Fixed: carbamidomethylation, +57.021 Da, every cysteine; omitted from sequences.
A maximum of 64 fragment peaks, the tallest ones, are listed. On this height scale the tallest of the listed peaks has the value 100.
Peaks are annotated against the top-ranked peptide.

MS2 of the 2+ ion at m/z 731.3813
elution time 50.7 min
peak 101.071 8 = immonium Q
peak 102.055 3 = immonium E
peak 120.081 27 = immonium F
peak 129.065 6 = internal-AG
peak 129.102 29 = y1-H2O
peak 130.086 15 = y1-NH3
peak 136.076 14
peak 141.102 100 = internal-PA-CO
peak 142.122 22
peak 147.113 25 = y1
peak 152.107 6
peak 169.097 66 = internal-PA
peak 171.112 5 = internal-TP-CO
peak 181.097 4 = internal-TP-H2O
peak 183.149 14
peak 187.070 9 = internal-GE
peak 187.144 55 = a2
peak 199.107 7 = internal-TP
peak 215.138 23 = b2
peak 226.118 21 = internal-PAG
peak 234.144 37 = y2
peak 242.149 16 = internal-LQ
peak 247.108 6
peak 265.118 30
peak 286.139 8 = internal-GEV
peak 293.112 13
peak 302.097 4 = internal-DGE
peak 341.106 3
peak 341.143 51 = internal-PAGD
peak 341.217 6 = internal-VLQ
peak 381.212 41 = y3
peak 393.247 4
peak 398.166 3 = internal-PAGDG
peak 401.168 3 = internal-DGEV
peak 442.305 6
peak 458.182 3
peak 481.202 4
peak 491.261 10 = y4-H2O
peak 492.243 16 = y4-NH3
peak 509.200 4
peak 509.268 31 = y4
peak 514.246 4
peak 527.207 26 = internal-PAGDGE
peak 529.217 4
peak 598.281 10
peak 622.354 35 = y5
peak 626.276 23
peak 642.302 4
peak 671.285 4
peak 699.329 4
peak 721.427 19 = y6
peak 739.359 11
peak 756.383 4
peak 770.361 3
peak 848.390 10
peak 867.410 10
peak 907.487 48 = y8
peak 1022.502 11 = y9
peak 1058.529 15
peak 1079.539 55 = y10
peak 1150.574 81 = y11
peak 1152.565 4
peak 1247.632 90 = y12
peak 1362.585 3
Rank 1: ITPAGDGEVLQFSK
Confidence: 99%
Formula: C65H104N16O22
Cleavages seen: 11 of 13
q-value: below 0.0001
Neutral mass: 1460.748 Da

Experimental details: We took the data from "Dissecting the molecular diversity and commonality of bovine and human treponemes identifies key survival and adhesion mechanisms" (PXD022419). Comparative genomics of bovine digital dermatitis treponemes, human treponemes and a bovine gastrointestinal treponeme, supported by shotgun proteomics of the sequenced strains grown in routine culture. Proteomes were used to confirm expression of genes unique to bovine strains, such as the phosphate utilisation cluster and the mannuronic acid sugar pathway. The sample: material: cell pellet. Proteins were digested with trypsin. The peptides were measured on Q Exactive.